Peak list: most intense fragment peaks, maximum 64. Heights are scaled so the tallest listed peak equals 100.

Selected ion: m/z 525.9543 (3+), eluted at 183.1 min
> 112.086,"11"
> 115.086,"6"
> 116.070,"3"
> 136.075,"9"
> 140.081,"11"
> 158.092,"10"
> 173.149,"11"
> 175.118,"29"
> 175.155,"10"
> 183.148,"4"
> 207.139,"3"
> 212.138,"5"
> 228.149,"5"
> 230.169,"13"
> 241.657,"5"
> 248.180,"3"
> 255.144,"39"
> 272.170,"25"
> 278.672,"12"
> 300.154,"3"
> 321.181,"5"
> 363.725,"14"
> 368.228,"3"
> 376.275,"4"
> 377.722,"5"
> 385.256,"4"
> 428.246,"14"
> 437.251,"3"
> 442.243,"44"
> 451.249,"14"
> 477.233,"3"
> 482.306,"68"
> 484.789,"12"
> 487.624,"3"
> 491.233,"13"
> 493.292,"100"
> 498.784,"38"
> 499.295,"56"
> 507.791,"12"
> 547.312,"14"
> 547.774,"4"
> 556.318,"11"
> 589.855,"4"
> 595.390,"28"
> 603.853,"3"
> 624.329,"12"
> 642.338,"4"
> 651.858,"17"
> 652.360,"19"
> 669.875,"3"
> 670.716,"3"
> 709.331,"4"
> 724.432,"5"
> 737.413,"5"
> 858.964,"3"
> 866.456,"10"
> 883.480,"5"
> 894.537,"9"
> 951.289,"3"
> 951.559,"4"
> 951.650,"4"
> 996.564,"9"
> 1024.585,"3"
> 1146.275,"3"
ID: [+229.1629]-S[+79.9663]REGLELPLPR - 99%
Mods: a TMT 6/10/11-plex tag on the N-terminus and phosphorylation on S1
Elemental formula: C63[13C]4H116N18[15N]O22P
Calculated monoisotopic mass: 1574.8384 Da
Precursor error: +1.7 ppm
Explained intensity: 61%
Bond coverage: 7 of 10
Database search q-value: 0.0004
Taxon: Chlamydomonas reinhardtii
Assignments: immonium R-NH3 (112.086) | y(1)-NH3 (158.092) | y(1) (175.118) | b(2)-H3PO4++ (228.149) | tag ion (230.169) | y(4)++ (241.657) | y(2)-NH3 (255.144) | y(2) (272.170) | EGL internal (300.154) | b(4)-H3PO4++ (321.181) | y(3)-NH3 (368.228) | b(5)-H3PO4++ (377.722) | y(3) (385.256) | b(6)-H3PO4++ (442.243) | y(4) (482.306) | b(6)++ (491.233) | prec-H3PO4+++ (493.292) | b(7)-H3PO4++ (498.784) | b(8)-H3PO4++ (547.312) | b(7)++ (547.774) | y(5) (595.390) | b(9)-H3PO4++ (603.853) | y(6) (724.432) | b(6)-H3PO4 (883.480) | y(8) (894.537) | b(7)-H3PO4 (996.564)

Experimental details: The sample under study is from Chlamydomonas reinhardtii. Sample details: method: TMT 6-plex, Q Exactive Plus. Proteolysis was carried out with trypsin. Peptides were fragmented with HCD.